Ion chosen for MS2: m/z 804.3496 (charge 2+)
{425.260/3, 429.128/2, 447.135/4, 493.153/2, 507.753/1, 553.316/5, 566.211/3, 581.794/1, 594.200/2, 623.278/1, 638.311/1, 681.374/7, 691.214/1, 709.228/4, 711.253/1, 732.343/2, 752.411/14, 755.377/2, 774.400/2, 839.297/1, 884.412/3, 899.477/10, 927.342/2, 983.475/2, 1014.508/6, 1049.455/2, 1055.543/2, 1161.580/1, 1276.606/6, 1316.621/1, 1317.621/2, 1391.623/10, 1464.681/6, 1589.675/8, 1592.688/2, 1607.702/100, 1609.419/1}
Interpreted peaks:
y3	425.260
y4	553.316
y5	681.374
y6	752.411
y7	899.477
y8	1014.508
y8++	507.753
y9	1161.580
y10	1276.606
y11	1391.623
b4	447.135
b5	594.200
b6	709.228
b8	927.342
b4-H2O	429.128
b6-H2O	691.214
precursor	1607.702
internal DDFD	493.153
Rank 1: SEDDFDFAQQHLR (prob. 99%)
Modified residues: none | Formula: C69H98N20O25 | Theoretical neutral mass: 1606.7012 Da | Mass error: -10.3 ppm | Matched intensity: 81% | Cleavage: one end was not made by the enzyme | Stretches of unproven order: S1-E2, H11-R13

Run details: The sample was digested using trypsin. Spectra were acquired on timsTOF Pro.